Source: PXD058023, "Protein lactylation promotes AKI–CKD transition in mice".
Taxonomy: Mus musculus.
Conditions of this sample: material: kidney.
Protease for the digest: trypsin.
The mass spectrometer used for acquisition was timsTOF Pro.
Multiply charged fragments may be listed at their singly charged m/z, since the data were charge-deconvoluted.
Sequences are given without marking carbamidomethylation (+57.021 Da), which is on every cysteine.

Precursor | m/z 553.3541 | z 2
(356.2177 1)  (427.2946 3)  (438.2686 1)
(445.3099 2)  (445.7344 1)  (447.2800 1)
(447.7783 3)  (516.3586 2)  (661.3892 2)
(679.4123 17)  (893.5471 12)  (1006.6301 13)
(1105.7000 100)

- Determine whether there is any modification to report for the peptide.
  Yes, as follows: hydroxyisobutyrylation on K3.

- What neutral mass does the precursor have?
  Neutral mass: 1104.694 Da; formula: (m/z − 1.00728) × 2.

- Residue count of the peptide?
  9 residues.

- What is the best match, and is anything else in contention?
  1) VLK[hydroxyisobutyryl]YAGLKK (prob. 90%)

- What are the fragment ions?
  445.31 is y4 | 516.36 is y5 | 679.41 is y6 | 893.55 is y7 | 447.28 is y7(2+) | 1006.63 is y8 | 427.29 is b3 | 661.39 is b5 | 1105.70 is prec

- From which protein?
  Acetyl-CoA acetyltransferase, mitochondrial (Acat1, Q8QZT1), residues 333 to 341.